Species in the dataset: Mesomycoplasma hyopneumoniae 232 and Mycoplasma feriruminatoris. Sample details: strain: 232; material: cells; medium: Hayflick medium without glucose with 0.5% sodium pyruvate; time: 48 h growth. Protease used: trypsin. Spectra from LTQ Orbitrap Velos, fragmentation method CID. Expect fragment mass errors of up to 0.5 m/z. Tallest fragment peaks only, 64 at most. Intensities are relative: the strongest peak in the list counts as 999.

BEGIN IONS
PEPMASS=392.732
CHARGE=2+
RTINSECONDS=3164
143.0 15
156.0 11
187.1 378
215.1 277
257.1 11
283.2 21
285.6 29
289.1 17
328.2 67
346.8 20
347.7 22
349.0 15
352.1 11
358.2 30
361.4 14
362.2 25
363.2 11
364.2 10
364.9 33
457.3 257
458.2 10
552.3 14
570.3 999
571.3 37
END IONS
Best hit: TLISITH (probable, 95%)
Modifications: none; Formula: C35H61N9O11; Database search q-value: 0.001; Residues the ladder does not order: T1-L2, S4-I5
Labelled peaks: 570.3: y5; 187.1: a2; 215.1: b2; 457.3: y4; 328.2: b3; 571.3: y5 iso1; 285.6: y5²⁺; 257.1: y2; 156.0: y1; 458.2: y4 iso1